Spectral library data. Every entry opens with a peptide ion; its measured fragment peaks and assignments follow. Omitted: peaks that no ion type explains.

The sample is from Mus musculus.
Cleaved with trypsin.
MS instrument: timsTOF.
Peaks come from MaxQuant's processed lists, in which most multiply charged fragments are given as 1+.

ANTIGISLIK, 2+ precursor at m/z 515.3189
84.0816 11 Imm-K-17
86.0972 100 Imm-L/I
129.1025 15 y1-18
130.0867 8 y1-17
147.1130 13 y1
169.0607 7 b2-17
186.0878 17 b2
254.1503 11 internal TIG-18
260.1974 7 y2
269.1246 8 b3-18
272.1609 5 internal TIG
287.1354 8 b3
460.3109 6 y4
630.4199 22 y6
743.5083 7 y7
844.5517 6 y8
Estimated confidence: 99%

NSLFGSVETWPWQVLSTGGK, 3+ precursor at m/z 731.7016
159.0914 85 Imm-W
173.1286 12 internal SL-28
201.1232 30 internal SL
202.0820 14 b2
229.1176 18 internal VE
256.1453 14 internal WP-28
261.1569 14 y3
284.1379 19 internal WP
315.1654 25 b3
344.1948 11 y4-18
345.1808 21 y4-17
362.2032 10 y4
412.1966 27 internal PWQ
449.2362 20 y5
562.3212 22 y6
661.3876 19 y7
772.4181 11 y8-17
789.4465 19 y8
975.5196 16 y9
1072.5782 100 y10
Estimated confidence: 99%